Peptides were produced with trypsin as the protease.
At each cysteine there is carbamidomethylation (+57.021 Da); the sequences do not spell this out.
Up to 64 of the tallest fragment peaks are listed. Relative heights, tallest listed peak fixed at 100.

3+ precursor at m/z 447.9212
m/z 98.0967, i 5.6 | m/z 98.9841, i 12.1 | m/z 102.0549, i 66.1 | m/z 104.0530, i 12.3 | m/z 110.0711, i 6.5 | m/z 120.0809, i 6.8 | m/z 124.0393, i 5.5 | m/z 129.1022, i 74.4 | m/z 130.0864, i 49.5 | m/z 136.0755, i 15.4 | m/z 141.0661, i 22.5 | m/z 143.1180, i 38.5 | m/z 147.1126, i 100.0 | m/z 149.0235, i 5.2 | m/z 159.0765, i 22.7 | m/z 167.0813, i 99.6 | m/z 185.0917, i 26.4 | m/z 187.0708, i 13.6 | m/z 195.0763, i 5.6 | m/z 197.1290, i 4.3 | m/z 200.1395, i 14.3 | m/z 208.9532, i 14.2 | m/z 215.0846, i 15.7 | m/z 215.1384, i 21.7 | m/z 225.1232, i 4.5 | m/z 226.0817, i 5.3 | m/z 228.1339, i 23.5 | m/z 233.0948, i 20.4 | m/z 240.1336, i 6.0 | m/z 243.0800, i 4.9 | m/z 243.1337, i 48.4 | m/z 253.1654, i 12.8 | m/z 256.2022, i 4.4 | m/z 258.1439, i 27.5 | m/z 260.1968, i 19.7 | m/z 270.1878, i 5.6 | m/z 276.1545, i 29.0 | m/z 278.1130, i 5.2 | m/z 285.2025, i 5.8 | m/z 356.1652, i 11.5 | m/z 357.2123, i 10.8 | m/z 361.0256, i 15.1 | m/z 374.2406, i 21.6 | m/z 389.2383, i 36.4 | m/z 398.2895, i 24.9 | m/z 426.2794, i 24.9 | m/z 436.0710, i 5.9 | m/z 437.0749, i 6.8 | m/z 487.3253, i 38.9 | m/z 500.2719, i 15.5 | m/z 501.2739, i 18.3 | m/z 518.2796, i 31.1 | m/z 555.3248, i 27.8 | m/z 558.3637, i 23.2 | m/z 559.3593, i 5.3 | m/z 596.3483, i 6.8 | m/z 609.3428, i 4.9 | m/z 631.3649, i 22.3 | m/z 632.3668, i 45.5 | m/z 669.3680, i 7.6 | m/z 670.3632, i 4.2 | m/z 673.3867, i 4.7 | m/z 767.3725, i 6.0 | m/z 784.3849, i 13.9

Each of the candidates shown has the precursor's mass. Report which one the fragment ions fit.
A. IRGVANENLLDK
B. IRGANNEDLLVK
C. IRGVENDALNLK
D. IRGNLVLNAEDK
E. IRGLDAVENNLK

Selected: C, IRGVENDALNLK. Looking at matched b and y ions, we get 3 for A, 2 for B, 11 for C, 2 for D and 5 for E.

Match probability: 0.99
Fragment annotation: 102.0549 imm(E) | 129.1022 y1-H2O | 130.0864 y1-NH3 | 147.1126 y1 | 253.1654 b2-NH3 | 260.1968 y2 | 270.1878 b2 | 357.2123 y3-NH3 | 374.2406 y3 | 398.2895 a4 | 426.2794 b4 | 487.3253 y4 | 555.3248 b5 | 558.3637 y5 | 669.3680 b6 | 673.3867 y6 | 767.3725 b7-NH3 | 784.3849 b7